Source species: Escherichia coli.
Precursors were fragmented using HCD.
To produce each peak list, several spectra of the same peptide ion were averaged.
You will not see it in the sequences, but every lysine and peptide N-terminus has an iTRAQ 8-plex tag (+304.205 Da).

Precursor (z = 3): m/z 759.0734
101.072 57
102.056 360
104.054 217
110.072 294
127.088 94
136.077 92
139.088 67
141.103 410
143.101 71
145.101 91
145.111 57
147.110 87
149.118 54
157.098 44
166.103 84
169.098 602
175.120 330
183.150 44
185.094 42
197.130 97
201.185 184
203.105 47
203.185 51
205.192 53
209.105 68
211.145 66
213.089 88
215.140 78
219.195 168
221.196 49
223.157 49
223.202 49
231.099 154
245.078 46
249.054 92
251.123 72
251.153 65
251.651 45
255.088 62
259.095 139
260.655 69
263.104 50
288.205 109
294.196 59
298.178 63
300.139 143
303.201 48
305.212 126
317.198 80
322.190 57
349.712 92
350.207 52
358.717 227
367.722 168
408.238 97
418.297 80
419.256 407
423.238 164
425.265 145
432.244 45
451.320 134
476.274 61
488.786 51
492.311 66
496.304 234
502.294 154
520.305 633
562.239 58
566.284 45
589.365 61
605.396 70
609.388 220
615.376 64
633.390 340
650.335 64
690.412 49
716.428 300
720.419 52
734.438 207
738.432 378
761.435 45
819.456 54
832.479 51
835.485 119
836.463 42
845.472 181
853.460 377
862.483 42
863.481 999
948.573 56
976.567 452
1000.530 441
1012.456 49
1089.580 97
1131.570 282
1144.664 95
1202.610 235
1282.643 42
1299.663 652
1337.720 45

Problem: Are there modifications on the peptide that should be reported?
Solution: The answer is no.

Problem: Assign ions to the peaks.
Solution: 102.056 -> E immonium | 104.054 -> M immonium | 110.072 -> H immonium | 141.103 -> int PA-CO | 169.098 -> int PA | 175.120 -> y1 | 183.150 -> int LP-CO | 197.130 -> int TI-H2O | 203.105 -> int TE-CO | 209.105 -> int AH | 211.145 -> int LP | 213.089 -> int TE-H2O | 215.140 -> int TI | 223.157 -> int HI-CO | 231.099 -> int TE | 245.078 -> int DE | 251.153 -> int HI | 263.104 -> int FD | 288.205 -> y2 | 300.139 -> int PAM | 305.212 -> intact tag | 322.190 -> int LAH | 408.238 -> y3-NH3 | 419.256 -> b1 | 425.265 -> y3 | 492.311 -> a2 | 496.304 -> y4 | 502.294 -> b2-H2O | 520.305 -> b2 | 562.239 -> int PAMFD | 566.284 -> y9²⁺ | 605.396 -> a3 | 609.388 -> y5 | 615.376 -> b3-H2O | 633.390 -> b3 | 650.335 -> y11²⁺ | 716.428 -> b4-H2O | 720.419 -> y6-H2O | 734.438 -> b4 | 738.432 -> y6 | 835.485 -> a5 | 845.472 -> b5-H2O | 853.460 -> y7 | 863.481 -> b5 | 948.573 -> a6 | 976.567 -> b6 | 1000.530 -> y8 | 1131.570 -> y9 | 1144.664 -> b8 | 1202.610 -> y10 | 1282.643 -> y11-NH3 | 1299.663 -> y11

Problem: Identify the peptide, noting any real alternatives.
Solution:
1) NTITELPAMFDELAHIR, confident

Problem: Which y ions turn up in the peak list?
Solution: y1, y2, y3, y4, y5, y6, y7, y8, y9, y10 and y11.

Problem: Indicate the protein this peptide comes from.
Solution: DNA-binding transcriptional repressor YiaJ (yiaJ, P37671), residues 189 to 205.